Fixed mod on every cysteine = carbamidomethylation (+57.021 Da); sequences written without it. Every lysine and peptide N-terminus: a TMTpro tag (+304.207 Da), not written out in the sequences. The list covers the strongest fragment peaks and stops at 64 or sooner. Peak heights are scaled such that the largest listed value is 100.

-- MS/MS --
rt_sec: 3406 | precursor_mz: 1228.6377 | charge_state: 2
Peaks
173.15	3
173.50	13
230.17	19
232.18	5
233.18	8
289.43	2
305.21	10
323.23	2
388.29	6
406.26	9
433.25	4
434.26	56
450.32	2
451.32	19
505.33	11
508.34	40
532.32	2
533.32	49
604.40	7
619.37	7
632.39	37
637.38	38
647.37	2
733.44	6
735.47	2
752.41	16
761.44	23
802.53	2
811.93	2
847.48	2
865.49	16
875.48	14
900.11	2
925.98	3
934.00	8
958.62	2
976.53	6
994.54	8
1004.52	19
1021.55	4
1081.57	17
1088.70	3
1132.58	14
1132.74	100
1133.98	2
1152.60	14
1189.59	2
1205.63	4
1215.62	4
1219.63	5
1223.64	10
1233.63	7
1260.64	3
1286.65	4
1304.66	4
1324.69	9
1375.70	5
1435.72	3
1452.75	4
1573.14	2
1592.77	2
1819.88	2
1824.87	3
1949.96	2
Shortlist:
  EVVENEQTAASELDEGK - confident
Elemental formula: C91[13C]14H172N22[15N]4O40; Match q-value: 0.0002; Source protein: Erythrocyte membrane protein band 4.1-like 2 (Epb41l2, A0A0G2K162); Neutral mass: 2455.261 Da
Fragment annotation:
451.32  y1
508.34  y2
637.38  y3
752.41  y4
865.49  y5
994.54  y6
1081.57  y7
1152.60  y8
1223.64  y9
1324.69  y10
1452.75  y11
1824.87  y14
434.26  b1
533.32  b2
632.39  b3
761.44  b4
875.48  b5
1004.52  b6
1132.58  b7
1233.63  b8
1304.66  b9
1375.70  b10
1819.88  b14
619.37  y3-H2O
847.48  y5-H2O
976.53  y6-H2O
1205.63  y9-H2O
1435.72  y11-NH3
1215.62  b8-H2O
1286.65  b9-H2O
406.26  a1
505.33  a2
604.40  a3
733.44  a4
1219.63  prec-H2O(2+)
305.21  cleaved tag

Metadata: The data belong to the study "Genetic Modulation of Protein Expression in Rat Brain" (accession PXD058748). Biological source: Rattus norvegicus. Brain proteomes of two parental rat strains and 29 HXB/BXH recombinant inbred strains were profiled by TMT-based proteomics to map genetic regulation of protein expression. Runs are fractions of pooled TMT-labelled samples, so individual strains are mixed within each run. Conditions of this sample: material: whole brain. Digestion of the proteins employed trypsin. The spectra come from Orbitrap Fusion, and fragmentation was by HCD.